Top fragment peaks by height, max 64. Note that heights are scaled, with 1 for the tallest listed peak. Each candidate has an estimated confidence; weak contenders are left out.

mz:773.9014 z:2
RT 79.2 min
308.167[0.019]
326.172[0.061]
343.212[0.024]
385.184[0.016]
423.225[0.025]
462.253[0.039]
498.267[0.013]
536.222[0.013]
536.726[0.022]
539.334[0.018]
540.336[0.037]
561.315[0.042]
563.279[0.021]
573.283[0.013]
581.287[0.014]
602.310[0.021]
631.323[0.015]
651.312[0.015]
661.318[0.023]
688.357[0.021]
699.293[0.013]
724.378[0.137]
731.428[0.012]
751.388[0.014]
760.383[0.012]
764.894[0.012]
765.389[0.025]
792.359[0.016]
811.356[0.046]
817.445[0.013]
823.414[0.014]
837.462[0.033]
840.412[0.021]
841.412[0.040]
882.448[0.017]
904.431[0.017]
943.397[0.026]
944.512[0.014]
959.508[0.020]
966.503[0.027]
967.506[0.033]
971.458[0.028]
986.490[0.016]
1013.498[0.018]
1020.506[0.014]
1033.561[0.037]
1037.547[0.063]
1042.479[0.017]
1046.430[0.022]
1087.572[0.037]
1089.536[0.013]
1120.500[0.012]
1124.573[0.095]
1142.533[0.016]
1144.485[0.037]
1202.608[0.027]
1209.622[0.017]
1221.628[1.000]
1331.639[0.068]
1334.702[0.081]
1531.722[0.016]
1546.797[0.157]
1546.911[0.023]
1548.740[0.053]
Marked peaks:
  462.253 y3
  561.315 y4
  724.378 y5
  837.462 y6
  966.503 y7
  1037.547 y8
  1124.573 y9
  1221.628 y10
  1334.702 y11
  326.172 b3
  423.225 b4
  581.287 b6
  823.414 b8
  986.490 b9
  1020.506 y8-NH3
  602.310 y10-H2O^2
  308.167 b3-H2O
  563.279 b6-H2O
  764.894 precursor-H2O^2
  765.389 precursor-NH3^2
  1546.797 precursor
  661.318 int PSAELY
  967.506 y7 M+1
Leading candidate: DPLPSAELYVLC[+71.0371]R
Estimated confidence: very high, 99%
Next best: none
Molecular formula: C69H111N17O21S | Calculated mass: 1545.7861 Da | Precursor error: +1.4 ppm | Bond coverage: 9 of 12 | Protein's organism: Homo sapiens | Precursor neutral mass: 1545.788 Da

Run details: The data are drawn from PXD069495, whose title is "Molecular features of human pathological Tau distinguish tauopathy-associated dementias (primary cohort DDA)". Sample from Homo sapiens. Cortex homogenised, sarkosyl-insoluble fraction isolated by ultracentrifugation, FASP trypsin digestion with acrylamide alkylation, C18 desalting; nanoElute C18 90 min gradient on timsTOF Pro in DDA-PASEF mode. Conditions of this sample: material: cerebral cortex; clinical group: Alzheimer disease; extract: sarkosyl-insoluble fraction. Protein digestion was performed with trypsin. Mass spectrometer: timsTOF Pro.